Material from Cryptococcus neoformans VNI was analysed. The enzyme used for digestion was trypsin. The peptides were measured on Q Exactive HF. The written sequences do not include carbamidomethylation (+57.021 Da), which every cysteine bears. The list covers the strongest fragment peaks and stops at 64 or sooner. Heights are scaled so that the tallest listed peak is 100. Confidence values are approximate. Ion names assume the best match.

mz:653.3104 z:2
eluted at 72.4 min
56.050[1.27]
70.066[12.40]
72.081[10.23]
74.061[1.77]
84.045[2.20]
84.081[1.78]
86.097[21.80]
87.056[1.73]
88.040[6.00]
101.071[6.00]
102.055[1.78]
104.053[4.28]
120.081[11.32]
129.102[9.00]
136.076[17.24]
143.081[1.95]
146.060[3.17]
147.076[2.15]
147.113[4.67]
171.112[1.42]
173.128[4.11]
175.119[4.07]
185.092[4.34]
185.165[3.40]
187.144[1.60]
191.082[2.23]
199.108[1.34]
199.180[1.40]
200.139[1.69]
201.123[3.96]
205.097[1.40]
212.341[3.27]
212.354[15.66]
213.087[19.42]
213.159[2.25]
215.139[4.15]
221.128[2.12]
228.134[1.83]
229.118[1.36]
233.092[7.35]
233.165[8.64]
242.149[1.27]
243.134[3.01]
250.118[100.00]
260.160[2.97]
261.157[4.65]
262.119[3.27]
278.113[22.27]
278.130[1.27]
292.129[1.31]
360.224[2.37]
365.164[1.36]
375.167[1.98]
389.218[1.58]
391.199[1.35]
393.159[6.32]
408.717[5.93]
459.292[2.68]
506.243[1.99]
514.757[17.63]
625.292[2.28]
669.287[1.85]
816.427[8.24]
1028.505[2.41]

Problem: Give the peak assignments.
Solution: 70.066 (immonium P); 72.081 (immonium V); 84.045 (immonium E-H2O); 84.081 (immonium K-NH3); 87.056 (a1); 88.040 (immonium D); 102.055 (immonium E); 104.053 (immonium M); 129.102 (y1-H2O); 136.076 (immonium Y); 147.113 (y1); 185.092 (internal PD-CO); 201.123 (internal EV-CO); 213.087 (internal PD); 229.118 (internal EV); 250.118 (a2); 261.157 (y2); 278.113 (b2); 360.224 (y3); 375.167 (b3); 408.717 (y7(2+)); 459.292 (y4); 506.243 (y9-NH3(2+)); 514.757 (y9(2+)); 669.287 (internal PDPMEV); 816.427 (y7); 1028.505 (y9)

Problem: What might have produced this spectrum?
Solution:
#1 NYPDPMEVVNK - firm